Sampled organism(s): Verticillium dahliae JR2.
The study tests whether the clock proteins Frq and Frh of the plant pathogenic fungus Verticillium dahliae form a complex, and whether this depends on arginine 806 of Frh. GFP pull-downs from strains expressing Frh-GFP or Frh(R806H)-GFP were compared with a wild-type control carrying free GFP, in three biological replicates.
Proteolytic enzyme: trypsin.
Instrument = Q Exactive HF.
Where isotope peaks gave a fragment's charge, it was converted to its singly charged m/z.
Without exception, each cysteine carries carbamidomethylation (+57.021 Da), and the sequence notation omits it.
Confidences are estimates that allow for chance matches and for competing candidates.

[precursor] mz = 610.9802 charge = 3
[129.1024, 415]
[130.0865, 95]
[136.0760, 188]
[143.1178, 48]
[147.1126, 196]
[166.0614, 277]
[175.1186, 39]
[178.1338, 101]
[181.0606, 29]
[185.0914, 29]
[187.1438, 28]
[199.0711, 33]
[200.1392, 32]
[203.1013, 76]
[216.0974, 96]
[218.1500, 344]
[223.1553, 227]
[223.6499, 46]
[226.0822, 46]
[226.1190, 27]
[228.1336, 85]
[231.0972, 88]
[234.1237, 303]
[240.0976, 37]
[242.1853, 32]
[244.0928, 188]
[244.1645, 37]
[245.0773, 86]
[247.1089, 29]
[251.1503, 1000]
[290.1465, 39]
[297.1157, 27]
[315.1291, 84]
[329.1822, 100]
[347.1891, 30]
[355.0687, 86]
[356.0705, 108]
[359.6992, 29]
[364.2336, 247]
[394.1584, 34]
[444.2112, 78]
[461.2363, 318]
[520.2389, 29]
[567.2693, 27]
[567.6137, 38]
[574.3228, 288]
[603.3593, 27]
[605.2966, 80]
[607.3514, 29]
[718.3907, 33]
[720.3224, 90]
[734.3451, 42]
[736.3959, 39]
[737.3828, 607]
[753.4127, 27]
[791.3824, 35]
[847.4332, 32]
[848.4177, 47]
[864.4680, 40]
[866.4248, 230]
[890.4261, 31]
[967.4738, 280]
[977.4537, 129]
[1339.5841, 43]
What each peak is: 147.1126 y1 +K; 218.1500 y2 +A; 347.1891 y3 +E; 461.2363 y4 +N; 574.3228 y5 +L; 737.3828 y6 +Y; 866.4248 y7 +E; 967.4738 y8 +T; 1339.5841 y11 +DEQ; 734.3451 y12^2+ +K; 251.1503 b2 +LH; 364.2336 b3 +L; 607.3514 b5 +KD; 736.3959 b6 +E; 864.4680 b7 +Q; 129.1024 y1-H2O; 130.0865 y1-NH3; 200.1392 y2-H2O; 329.1822 y3-H2O; 444.2112 y4-NH3; 848.4177 y7-H2O; 718.3907 b6-H2O; 359.6992 b6-H2O^2+; 847.4332 b7-NH3; 223.1553 a2; 605.2966 p-NH3^3+; 203.1013 internal TE-CO; 216.0974 internal NE-CO; 226.0822 internal NE-H2O; 228.1336 internal LN; 231.0972 internal TE; 242.1853 internal LK; 244.0928 internal NE; 245.0773 internal DE; 315.1291 internal NEA; 394.1584 internal TEY; 520.2389 internal EYLN; 136.0760 imm(Y)
Likeliest peptide: LHLKDEQTEYLNEAK
Confidence: very high
Other contenders: none in contention
Chemical formula: C80H127N21O28 | Monoisotopic mass: 1829.9159 Da | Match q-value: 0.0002 | Neutral mass: 1829.919 Da